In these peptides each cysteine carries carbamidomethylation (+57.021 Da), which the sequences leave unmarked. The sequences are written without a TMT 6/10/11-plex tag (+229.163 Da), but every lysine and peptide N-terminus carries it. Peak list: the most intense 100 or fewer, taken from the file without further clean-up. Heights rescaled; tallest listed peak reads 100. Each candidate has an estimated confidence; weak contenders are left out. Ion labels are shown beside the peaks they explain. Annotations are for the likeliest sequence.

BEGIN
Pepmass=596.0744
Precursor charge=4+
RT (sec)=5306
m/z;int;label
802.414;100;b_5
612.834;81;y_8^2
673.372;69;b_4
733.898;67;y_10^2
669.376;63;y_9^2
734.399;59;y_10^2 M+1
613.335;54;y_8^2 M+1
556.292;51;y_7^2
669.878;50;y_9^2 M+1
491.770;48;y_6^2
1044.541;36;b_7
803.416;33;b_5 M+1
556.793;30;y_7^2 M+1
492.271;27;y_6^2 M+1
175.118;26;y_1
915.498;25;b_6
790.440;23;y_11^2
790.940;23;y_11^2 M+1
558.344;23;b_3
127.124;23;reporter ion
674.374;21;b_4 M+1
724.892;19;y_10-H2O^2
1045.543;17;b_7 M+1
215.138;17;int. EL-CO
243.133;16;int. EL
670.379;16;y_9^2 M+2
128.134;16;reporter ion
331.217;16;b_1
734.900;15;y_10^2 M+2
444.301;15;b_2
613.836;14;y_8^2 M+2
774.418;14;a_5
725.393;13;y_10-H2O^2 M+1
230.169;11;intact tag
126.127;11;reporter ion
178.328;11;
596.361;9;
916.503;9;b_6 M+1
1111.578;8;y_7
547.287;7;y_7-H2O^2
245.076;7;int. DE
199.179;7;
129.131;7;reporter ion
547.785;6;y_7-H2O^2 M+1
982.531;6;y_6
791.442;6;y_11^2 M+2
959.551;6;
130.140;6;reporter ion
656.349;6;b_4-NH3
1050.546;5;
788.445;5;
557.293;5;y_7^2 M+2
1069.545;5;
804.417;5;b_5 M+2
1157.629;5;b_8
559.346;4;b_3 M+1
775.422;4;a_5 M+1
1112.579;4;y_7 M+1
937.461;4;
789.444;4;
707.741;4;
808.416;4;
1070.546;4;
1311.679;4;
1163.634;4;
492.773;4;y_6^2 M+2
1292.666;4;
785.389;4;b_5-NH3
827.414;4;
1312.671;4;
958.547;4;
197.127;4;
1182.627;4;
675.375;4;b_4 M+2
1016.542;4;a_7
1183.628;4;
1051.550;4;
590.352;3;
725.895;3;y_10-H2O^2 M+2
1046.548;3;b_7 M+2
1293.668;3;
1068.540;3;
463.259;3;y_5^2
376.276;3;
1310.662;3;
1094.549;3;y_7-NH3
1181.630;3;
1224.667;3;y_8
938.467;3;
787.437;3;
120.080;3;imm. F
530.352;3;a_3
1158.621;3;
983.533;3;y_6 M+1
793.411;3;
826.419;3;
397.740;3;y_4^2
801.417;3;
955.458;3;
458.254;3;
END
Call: TLNDELEIIEGMKFDR (confidence 99%)
Calculated mass: 2380.2714 Da
Precursor error: -1.2 ppm
Share of listed intensity explained: 90%
Backbone bonds with an ion: 13 of 15
Protein match: 60 kDa heat shock protein, mitochondrial (HSPD1, P10809)
Location: 206-221
Organism: Homo sapiens
Order not shown by the fragments: K13-D15

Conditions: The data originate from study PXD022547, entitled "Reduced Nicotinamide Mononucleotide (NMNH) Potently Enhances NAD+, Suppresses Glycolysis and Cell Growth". The sample was prepared from Homo sapiens. Sample conditions: material: cultured cells. The protein sample was treated with trypsin for digestion. Which instrument and fragmentation? Orbitrap Fusion Lumos and HCD.